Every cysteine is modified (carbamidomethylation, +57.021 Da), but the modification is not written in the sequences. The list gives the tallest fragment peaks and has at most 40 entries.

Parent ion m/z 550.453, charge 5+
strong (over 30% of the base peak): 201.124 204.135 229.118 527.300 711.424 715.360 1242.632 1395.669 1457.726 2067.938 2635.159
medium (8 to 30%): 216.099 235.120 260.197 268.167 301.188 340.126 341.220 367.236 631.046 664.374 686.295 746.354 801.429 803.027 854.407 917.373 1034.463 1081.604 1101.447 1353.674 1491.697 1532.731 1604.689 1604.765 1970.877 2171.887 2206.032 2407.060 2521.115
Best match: LDLSDHPHDDAHGFQFDHEAFLGK (prob. 90%)
PTMs: none
Formula: C123H170N34O39
Matched intensity: 48%
Bond coverage: 11 of 23
Explained peaks: a2 (201.124); y18 (2067.938); y12 (1395.669); b2 (229.118); y2 (204.135); y23 (2635.159); y21 (2407.060); y5++ (268.167); y18++ (1034.463); y17 (1970.877); y13 (1532.731); y7 (801.429); y6 (664.374); y21+++ (803.027); internal SDH (340.126); internal HP (235.120)

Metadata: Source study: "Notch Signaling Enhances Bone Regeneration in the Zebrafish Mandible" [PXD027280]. Organism of origin: Danio rerio. Conditions of this sample: material: regenerating mandible tissue. Enzyme: trypsin. MS/MS acquired on Q Exactive HF. Charge deconvolution was applied to those fragments whose charge was readable.